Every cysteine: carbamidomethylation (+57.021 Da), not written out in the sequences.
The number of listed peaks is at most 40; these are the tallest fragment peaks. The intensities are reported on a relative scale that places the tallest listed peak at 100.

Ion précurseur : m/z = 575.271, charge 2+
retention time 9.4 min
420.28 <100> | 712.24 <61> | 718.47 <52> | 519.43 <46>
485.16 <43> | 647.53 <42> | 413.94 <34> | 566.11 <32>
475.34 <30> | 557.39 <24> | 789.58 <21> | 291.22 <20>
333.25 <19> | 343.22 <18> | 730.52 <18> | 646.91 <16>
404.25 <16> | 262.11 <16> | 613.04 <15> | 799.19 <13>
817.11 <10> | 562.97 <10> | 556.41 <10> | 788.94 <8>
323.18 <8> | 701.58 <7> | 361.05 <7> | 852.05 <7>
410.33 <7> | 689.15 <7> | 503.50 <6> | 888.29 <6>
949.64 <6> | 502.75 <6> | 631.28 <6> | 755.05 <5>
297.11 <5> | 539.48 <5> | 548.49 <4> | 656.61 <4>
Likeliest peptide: EACAAQVSASR (very strong)
Chemical formula: C44H76N16O18S
Monoisotopic mass: 1148.5244 Da
Explained intensity: 62%
Cleavages seen: 7 of 10
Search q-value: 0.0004
Protein match: 2,3-diketo-L-gulonate-binding periplasmic protein YiaO (yiaO_4, A0A136WDE6)
Position in protein: 283-293
Residues the ladder does not order: E1-A2, S8-A9, S10-R11
Peaks accounted for:
- y2+, 262.11
- y4+, 420.28
- y5+, 519.43
- y6+, 647.53
- y7+, 718.47
- y8+, 789.58
- y9+, 949.64
- y9++, 475.34
- b3+, 361.05
- b6+, 631.28
- b7+, 730.52
- b9+, 888.29
- b3-H2O+, 343.22
- b5-H2O+, 485.16
- a4+, 404.25
- y3+ or a3+, 333.25
- precursor-H2O++, 566.11

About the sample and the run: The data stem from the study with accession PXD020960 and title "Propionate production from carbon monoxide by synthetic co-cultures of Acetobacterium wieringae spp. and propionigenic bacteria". Species listed for the study: Acetobacterium wieringae and Anaerotignum neopropionicum DSM 3847. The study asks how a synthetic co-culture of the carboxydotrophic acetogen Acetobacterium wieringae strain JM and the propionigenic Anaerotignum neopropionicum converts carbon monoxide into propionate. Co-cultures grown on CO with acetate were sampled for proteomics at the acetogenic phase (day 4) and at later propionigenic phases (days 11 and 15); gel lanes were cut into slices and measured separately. Conditions of this sample: strain: Acetobacterium wieringae strain JM + Anaerotignum neopropionicum DSM 3847; material: cell pellet; treatment: carbon monoxide with 20 mM acetate; medium: basal medium with 1 mM formate, 0.1 g/L yeast extract, 20 mM acetate, CO/N2/CO2 (50:30:20) headspace; time: day 4; extract: SDS lysate, in-gel trypsin digest; fraction: gel slice 2. enzyme=trypsin. Mass spectrometer: LTQ Orbitrap. Fragmentation method: CID. Fragment tolerance: 0.5 m/z.